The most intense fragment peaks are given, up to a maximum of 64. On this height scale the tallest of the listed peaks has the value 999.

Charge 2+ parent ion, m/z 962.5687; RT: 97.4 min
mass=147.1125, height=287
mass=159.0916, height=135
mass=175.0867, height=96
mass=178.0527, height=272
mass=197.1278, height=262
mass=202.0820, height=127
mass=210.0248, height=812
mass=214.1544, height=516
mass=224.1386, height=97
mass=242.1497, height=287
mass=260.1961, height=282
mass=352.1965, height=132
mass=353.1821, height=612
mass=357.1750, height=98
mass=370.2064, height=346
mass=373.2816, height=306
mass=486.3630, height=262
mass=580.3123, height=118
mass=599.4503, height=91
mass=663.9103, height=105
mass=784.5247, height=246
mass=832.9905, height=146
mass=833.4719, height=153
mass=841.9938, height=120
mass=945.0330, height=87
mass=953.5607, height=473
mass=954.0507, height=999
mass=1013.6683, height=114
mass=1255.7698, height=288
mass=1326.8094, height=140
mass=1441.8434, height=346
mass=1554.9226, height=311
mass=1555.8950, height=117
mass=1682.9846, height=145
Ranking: {"QIQLDANQTKGQLLLLK": "firm, 99%"}
Monoisotopic mass: 1923.1153 Da
Precursor error: +3.9 ppm
Matched intensity: 79%
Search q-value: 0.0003
Order taken from the database: Q1-I2, N7-Q8, T9-K10, G11-Q12
What each peak is: 147.1125 y1; 214.1544 a2; 224.1386 b2-H2O; 242.1497 b2; 260.1961 y2; 352.1965 b3-H2O; 353.1821 b3-NH3; 357.1750 int(QLD); 370.2064 b3; 373.2816 y3; 486.3630 y4; 580.3123 b5-H2O; 599.4503 y5; 663.9103 y12²⁺; 784.5247 y7; 832.9905 y15-H2O²⁺; 833.4719 y15-NH3²⁺; 841.9938 y15²⁺; 953.5607 prec-H2O²⁺; 954.0507 prec-NH3²⁺; 1013.6683 y9; 1255.7698 y11; 1326.8094 y12; 1441.8434 y13; 1554.9226 y14; 1682.9846 y15

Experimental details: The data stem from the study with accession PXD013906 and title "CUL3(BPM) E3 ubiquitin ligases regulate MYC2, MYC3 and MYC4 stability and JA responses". Sampled organism(s): Arabidopsis thaliana. Recorded for this sample: material: seedlings; genotype: 35S:GFP-BPM6 overexpression; extract: co-immunoprecipitation. Enzymatic digestion was performed using trypsin. The experiment used Q Exactive as its mass spectrometer.